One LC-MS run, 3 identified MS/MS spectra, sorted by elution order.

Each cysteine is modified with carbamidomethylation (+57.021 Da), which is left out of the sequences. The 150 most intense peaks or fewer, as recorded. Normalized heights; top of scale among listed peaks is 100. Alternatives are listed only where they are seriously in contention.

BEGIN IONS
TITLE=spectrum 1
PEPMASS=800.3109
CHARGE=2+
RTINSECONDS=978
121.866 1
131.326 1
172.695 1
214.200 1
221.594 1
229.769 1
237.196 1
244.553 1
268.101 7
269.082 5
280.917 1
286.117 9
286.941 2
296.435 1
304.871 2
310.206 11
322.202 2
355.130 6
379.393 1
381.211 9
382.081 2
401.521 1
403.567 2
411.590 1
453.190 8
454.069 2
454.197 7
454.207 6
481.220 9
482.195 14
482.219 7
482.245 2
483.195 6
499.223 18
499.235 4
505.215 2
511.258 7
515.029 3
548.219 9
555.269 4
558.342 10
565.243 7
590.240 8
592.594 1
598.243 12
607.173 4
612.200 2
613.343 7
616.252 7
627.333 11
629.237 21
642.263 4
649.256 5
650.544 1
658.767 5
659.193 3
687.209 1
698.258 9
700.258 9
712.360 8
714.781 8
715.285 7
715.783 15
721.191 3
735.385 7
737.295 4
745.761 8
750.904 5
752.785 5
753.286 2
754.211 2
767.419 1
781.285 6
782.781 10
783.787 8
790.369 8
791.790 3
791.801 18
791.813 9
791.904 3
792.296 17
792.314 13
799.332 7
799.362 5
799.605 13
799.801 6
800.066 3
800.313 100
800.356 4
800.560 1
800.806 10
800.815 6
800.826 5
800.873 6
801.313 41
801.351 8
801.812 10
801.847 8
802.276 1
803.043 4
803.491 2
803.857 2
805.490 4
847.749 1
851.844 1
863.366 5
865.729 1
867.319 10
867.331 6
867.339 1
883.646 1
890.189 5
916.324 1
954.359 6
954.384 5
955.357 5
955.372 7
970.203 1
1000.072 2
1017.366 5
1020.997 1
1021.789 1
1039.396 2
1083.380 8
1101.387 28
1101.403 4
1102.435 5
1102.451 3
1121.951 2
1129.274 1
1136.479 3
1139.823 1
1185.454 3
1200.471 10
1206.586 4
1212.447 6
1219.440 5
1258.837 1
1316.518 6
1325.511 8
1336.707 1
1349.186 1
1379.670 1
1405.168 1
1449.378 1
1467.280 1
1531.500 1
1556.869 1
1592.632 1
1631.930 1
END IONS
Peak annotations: 268.101 b3-18, 286.117 b3, 381.211 y3, 481.220 b5-18, 482.195 b5-17, 483.195 b5-17+i, 499.223 b5, 629.237 b6-17, 649.256 y10-17(2+), 714.781 y11(2+), 715.285 y11(2+)+i, 791.801 precursor-17(2+), 792.296 precursor-17(2+)+i, 800.313 precursor(2+), 867.331 y6, 954.359 y7, 955.357 y7+i, 1083.380 y8-18, 1101.403 y8, 1200.471 y9
Peptide: GNNNVM[Oxidation]SNY[Phospho]EAYK
Chance of being right: 0.95
Alternatives: GNNNVM[Oxidation]SNYEAY[Phospho]K (0.05)
These differ only in where the modification sits.

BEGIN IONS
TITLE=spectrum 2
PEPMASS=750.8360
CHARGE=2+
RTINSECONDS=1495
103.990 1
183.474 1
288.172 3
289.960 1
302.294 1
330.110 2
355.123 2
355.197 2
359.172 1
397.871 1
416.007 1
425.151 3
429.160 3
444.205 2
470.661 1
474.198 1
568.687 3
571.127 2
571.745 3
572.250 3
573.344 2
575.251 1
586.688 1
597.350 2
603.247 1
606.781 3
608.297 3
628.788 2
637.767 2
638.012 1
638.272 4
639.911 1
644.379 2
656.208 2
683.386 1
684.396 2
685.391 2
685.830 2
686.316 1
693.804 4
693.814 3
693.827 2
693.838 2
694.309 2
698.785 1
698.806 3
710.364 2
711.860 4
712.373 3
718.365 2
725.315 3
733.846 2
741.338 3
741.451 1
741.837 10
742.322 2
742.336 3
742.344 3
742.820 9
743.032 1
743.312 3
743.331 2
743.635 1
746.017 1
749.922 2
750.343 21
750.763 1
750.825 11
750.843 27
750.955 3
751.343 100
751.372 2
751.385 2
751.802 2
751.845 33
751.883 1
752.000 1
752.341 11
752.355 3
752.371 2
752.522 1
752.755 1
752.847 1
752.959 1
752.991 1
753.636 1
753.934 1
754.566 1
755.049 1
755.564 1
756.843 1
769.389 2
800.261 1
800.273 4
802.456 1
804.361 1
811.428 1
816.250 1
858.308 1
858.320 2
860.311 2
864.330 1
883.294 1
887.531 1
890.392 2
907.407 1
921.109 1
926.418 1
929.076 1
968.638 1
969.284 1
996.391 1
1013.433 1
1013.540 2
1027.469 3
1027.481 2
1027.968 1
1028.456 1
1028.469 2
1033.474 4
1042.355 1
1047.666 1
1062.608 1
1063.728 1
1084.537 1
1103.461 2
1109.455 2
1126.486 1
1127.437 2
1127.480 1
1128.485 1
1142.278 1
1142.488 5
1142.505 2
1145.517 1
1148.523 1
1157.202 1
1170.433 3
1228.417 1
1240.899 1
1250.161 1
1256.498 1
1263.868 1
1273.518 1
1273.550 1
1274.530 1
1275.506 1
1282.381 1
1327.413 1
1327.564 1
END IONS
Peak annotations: 359.172 b3, 474.198 b4, 571.745 y9(2+), 572.250 y9(2+)+i, 575.251 b5, 683.386 y6, 693.814 y11(2+), 741.837 precursor-18(2+), 742.322 precursor-17(2+), 742.336 precursor-18(2+)+i, 742.344 precursor-18(2+)+i, 800.273 b6-18, 926.418 y7, 1027.469 y8, 1042.355 b8, 1142.488 y9, 1170.433 b9, 1256.498 y10-17, 1273.518 y10, 1274.530 y10+i
Peptide: NLMDTY[Phospho]SHQALK
Chance of being right: 0.99
Alternatives: n/a

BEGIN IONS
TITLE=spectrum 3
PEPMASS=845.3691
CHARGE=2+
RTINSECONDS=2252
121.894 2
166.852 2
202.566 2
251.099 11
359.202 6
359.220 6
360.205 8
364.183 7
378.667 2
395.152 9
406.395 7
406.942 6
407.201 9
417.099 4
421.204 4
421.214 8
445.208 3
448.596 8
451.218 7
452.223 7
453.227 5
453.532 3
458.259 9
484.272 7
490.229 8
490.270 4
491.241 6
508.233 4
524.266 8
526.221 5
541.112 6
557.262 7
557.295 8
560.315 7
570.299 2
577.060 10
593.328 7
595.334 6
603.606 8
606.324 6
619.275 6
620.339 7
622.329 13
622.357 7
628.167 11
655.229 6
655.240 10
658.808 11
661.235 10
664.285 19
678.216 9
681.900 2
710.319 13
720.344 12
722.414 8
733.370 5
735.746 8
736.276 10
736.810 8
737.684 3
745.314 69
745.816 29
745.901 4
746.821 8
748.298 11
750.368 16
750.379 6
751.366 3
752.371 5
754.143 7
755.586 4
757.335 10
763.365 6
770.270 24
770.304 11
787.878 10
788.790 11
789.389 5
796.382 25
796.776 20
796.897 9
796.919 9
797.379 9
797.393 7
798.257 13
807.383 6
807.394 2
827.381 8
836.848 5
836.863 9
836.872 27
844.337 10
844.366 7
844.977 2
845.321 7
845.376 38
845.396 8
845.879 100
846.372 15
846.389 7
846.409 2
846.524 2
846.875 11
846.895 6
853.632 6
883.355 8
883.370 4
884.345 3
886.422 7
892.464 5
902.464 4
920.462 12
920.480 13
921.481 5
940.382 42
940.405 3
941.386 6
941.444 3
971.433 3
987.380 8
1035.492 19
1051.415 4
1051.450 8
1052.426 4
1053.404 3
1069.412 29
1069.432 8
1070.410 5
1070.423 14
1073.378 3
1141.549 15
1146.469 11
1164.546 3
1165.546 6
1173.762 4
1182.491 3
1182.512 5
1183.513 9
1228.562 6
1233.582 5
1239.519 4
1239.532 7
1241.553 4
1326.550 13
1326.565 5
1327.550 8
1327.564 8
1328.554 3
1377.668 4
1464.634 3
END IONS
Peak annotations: 359.202 y3, 364.183 b3, 421.204 LYSG internal, 451.218 b4, 490.229 b5-18, 508.233 b5, 557.262 y5-98, 655.240 y5, 736.810 y13-17(2+), 745.314 y13(2+), 745.816 y13(2+)+i, 750.368 b7, 751.366 b7+i, 770.270 y6, 789.389 b8-18, 796.382 precursor-98(2+), 807.383 b8, 836.863 precursor-17(2+), 883.355 y7, 902.464 b9-18, 920.480 b9, 921.481 b9+i, 940.382 y8, 941.386 y8+i, 971.433 y9-98, 1035.492 b10, 1051.415 y9-18, 1052.426 y9-18+i, 1069.412 y9, 1070.410 y9+i, 1070.423 y9+i, 1141.549 y11-98, 1164.546 b11, 1182.512 y10, 1228.562 y12-98, 1233.582 b12-98, 1239.532 y11, 1326.550 y12, 1327.550 y12+i, 1327.564 y12+i, 1328.554 y12+2i
Peptide: SLYSGIEGLDES[Phospho]PSR
Chance of being right: 0.95
Alternatives: n/a

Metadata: In terms of species, the sample is from Homo sapiens. HEK293T cells expressing GFP-fused SRC kinase domain variants were compared with GFP-only control cells. Phosphopeptides were enriched and analysed by phosphoproteomics to study the effects of the variants. Recorded for this sample: strain: HEK293T; material: cell lysate; extract: TiO2 phosphopeptide enrichment. Protease for the digest: trypsin.